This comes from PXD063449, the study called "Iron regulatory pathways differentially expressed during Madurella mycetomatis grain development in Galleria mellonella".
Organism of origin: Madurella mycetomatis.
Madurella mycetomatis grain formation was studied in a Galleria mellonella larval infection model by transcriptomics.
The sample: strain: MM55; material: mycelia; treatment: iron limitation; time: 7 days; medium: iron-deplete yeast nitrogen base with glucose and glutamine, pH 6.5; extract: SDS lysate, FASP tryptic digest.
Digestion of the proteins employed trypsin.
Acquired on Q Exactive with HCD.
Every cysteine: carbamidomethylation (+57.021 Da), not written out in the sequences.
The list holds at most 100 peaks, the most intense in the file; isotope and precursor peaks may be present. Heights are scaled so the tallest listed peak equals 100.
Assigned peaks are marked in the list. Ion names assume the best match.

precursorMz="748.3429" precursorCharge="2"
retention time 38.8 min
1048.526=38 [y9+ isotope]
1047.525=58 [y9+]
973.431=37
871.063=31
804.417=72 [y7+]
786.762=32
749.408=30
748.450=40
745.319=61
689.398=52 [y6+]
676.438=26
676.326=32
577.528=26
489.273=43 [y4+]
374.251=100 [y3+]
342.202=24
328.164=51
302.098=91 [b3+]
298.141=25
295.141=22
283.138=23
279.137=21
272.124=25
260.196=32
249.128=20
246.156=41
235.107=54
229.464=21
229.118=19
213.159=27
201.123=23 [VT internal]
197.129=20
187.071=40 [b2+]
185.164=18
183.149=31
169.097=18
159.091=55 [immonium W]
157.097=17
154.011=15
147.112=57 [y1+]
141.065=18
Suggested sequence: ADDFGWDVTDARK, probability 0.99
Modifications: none
Formula: C65H94N18O23
Mass error: -1.8 ppm
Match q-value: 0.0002
Measured neutral mass: 1494.671 Da
Order not fixed by the main ion series: A1-D2, G5-W6, V8-T9, A11-R12